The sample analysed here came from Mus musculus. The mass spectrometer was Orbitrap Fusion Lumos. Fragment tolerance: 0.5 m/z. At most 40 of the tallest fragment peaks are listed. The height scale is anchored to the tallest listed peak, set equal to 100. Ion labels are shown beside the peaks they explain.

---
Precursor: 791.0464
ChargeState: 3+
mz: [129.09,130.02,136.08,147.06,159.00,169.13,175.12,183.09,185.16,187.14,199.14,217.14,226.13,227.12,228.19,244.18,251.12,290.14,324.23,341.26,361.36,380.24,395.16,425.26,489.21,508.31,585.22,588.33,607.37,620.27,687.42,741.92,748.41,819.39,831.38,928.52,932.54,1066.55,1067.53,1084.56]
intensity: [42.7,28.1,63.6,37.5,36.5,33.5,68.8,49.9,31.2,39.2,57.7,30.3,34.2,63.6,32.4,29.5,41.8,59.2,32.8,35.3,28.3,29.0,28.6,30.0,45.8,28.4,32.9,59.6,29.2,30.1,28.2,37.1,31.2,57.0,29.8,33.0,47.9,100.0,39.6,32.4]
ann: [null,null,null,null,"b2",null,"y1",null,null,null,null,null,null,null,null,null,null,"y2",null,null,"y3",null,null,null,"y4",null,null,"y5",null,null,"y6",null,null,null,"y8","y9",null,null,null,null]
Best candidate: GTPPETPPEALVSS(+79.97)PGSVVQADR
Estimated confidence: long shot, 35%
Lower-ranked matches: GTPPETPPEALVS(+79.97)SPGSVVQADR, long shot, 30%; GTPPET(+79.97)PPEALVSSPGSVVQADR, long shot, 25%
Source protein: AP-4 complex accessory subunit RUSC1 (Rusc1, Q8BG26)
Organism: Mus musculus
Precursor neutral mass: 2370.117 Da